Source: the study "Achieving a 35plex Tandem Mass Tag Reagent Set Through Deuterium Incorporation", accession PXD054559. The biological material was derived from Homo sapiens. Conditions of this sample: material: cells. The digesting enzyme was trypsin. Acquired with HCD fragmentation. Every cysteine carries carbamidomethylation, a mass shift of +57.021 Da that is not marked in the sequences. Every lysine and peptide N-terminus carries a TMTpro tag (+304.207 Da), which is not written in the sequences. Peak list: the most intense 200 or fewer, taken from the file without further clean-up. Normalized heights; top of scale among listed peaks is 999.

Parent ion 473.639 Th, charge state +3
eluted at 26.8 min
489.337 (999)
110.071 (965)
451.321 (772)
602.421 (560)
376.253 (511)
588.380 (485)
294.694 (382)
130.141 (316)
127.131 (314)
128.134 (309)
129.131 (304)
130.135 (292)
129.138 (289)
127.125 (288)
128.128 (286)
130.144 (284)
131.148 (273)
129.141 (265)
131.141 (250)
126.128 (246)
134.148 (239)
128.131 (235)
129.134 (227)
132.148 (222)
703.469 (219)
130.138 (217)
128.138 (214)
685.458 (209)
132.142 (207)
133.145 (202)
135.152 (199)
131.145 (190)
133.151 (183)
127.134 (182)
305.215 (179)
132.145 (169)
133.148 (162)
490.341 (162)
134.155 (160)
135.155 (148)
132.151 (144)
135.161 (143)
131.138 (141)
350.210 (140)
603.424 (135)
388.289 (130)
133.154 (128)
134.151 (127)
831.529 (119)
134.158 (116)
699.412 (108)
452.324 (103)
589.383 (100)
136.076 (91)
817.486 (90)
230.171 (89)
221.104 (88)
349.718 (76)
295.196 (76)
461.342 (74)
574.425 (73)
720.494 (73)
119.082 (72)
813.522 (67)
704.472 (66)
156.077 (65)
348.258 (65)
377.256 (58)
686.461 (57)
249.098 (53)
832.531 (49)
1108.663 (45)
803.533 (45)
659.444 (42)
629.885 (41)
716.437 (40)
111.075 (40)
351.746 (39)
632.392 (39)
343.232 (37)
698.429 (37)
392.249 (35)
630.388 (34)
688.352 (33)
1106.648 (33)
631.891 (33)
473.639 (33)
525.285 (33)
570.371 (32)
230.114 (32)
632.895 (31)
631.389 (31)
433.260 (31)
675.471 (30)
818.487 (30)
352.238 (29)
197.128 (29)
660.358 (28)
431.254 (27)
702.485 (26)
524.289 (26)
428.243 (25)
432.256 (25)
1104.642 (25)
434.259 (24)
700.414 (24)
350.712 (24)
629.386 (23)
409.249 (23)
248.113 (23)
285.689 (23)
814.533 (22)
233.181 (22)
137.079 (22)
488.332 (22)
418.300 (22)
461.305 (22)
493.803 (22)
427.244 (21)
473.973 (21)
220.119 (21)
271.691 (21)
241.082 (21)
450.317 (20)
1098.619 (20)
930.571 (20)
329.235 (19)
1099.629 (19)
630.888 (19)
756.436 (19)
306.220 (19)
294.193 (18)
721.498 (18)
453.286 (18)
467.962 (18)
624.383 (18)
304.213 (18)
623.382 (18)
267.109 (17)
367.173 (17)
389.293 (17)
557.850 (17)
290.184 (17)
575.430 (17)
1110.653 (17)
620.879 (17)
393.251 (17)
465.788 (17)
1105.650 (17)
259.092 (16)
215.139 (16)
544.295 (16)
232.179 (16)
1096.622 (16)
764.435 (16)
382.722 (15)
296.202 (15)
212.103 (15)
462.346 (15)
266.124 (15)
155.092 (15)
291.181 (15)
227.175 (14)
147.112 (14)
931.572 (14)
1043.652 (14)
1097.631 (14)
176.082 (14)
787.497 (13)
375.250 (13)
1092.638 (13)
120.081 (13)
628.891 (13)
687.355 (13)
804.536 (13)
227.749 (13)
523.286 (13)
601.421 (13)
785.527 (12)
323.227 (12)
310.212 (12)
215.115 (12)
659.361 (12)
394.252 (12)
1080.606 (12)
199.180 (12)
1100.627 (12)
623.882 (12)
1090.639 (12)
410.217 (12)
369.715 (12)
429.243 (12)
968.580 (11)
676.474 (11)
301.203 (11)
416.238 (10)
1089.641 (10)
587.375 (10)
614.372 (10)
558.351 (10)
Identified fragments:
y(1) +K	451.321
y(2) +H	588.380
y(2)++	294.694
y(3) +Q	716.437
y(4) +T	817.486
y(4)++	409.249
y(5) +L	930.571
y(5)++	465.788
y(6) +L	1043.652
b(1) +A	376.253
b(2) +L	489.337
b(3) +L	602.421
b(4) +T	703.469
b(5) +Q	831.529
b(6) +H	968.580
y(2)-H2O	570.371
y(3)-H2O	698.429
y(3)-NH3	699.412
y(3)-NH3++	350.210
b(4)-H2O	685.458
b(5)-H2O	813.522
a(1)	348.258
a(2)	461.342
a(3)	574.425
a(4)	675.471
a(5)	803.533
parent-NH3+++	467.962
parent+++	473.639
internal LT-H2O	197.128
internal LL-CO	199.180
internal TQ-H2O	212.103
internal LT	215.139
internal LL	227.175
internal TQ	230.114
internal QH	266.124
internal TQH	367.173
imm. H	110.071
intact tag	305.215
tag reporter	126.128
tag reporter	127.125
tag reporter	127.131
tag reporter	127.134
tag reporter	128.128
tag reporter	128.131
tag reporter	128.134
tag reporter	128.138
tag reporter	129.131
tag reporter	129.134
tag reporter	129.138
tag reporter	129.141
tag reporter	130.135
tag reporter	130.138
tag reporter	130.141
tag reporter	130.144
tag reporter	131.138
tag reporter	131.141
tag reporter	131.145
tag reporter	131.148
tag reporter	132.142
tag reporter	132.145
tag reporter	132.148
tag reporter	132.151
tag reporter	133.145
tag reporter	133.148
tag reporter	133.151
tag reporter	133.154
tag reporter	134.148
tag reporter	134.151
tag reporter	134.155
tag reporter	134.158
tag reporter	135.152
tag reporter	135.155
tag reporter	135.161
imm. H isotope	111.075
y(2)++ isotope	295.196
intact tag isotope	306.220
y(3)-NH3++ isotope	350.712
b(1) isotope	377.256
y(1) isotope	452.324
a(2) isotope	462.346
parent+++ isotope	473.973
b(2) isotope	490.341
a(3) isotope	575.430
y(2) isotope	589.383
b(3) isotope	603.424
a(4) isotope	676.474
b(4)-H2O isotope	686.461
y(3)-NH3 isotope	700.414
b(4) isotope	704.472
a(5) isotope	804.536
b(5)-H2O isotope	814.533
y(4) isotope	818.487
b(5) isotope	832.531
y(5) isotope	931.572
Suggested sequence: ALLTQHK
Confidence in the match: very high, 99%
Molecular formula: C52[13C]14H113N13[15N]4O16; Calculated mass: 1417.8902 Da; Explained intensity: 85%; Bonds covered: 6 of 6; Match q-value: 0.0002; From protein: DNA-(apurinic or apyrimidinic site) endonuclease 2 (APEX2, Q9UBZ4); Location: 133-139; Species: Homo sapiens; Measured neutral mass: 1417.895 Da; Order taken from the database: none